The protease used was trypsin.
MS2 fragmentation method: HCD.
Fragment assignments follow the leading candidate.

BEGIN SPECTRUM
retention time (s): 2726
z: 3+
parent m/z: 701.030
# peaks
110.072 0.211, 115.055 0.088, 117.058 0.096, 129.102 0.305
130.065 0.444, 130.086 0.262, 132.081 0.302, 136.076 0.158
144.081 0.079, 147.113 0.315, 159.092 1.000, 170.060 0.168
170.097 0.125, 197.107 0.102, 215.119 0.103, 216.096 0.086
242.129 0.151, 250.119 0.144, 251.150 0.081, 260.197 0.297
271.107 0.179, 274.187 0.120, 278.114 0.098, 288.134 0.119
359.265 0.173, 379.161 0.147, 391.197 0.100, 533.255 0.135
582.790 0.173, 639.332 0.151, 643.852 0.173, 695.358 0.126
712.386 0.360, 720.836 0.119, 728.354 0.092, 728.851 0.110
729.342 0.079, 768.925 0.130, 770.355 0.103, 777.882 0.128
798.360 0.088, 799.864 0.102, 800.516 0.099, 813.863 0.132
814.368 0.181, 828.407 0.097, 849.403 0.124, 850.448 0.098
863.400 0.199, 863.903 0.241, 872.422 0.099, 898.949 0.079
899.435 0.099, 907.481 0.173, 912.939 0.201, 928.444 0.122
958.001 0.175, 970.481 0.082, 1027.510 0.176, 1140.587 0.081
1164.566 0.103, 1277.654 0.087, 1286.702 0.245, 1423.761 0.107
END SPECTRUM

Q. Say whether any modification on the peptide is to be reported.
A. The answer is no.

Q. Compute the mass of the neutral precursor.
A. 2100.068 Da, from (m/z − 1.00728) × 3.

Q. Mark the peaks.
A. 147.113 y1 +K; 260.197 y2 +L; 359.265 y3 +V; 800.516 y6 +RWV; 1286.702 y10; 643.852 y10^2; 1423.761 y11 +H; 712.386 y11^2; 768.925 y12^2 +I; 907.481 y14^2 +NY; 958.001 y15^2 +T; 288.134 b2 +WT; 729.342 b11^2; 129.102 y1-H2O; 130.086 y1-NH3; 798.360 b6-NH3; 813.863 b12-NH3^2; 863.400 b13-NH3^2; 912.939 b14-NH3^2; 695.358 p-NH3^3; 216.096 int TN; 250.119 int NY-CO; 251.150 int IH; 278.114 int NY; 379.161 int TNY; 391.197 int NYI; 110.072 imm. H; 136.076 imm. Y; 159.092 imm. W; 814.368 b12-NH3^2 iso1; 863.903 b13-NH3^2 iso1

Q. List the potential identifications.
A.
- WTNYIHGWQDRWVVLK, probability 99%